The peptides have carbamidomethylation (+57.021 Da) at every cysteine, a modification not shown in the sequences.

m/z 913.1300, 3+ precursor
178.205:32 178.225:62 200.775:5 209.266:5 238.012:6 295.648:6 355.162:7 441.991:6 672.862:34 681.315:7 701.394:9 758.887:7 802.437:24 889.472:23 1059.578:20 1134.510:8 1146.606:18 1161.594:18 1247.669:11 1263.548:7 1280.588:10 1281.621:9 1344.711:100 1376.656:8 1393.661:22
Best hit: QAGFK(+114.04)ESDVGFIPTSGLSGENLITR
Estimated confidence: highly likely
Chemical formula: C119H189N33O41
Theoretical neutral mass: 2736.3719 Da
Precursor mass error: -1.4 ppm
Backbone bonds with an ion: 7 of 24
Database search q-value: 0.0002
Organism: Homo sapiens
Measured neutral mass: 2736.368 Da
Assignments:
y13++ 672.862
y7+ 802.437
y8+ 889.472
y10+ 1059.578
y11+ 1146.606
y12+ 1247.669
b11-NH3+ 1263.548
b11+ 1280.588
y13+ 1344.711
b12-NH3+ 1376.656
b12+ 1393.661

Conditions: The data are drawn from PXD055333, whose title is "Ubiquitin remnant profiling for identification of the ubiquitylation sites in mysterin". Sample source (organism): Homo sapiens. Sample conditions: strain: HEK293T; material: cells; genotype: mysterin RING finger and RZ finger mutant (H4014N/H4509A) overexpression; extract: K-ε-GG ubiquitin remnant peptide enrichment. Cleavage enzyme: trypsin. Spectra were recorded on Orbitrap Fusion Lumos using HCD fragmentation.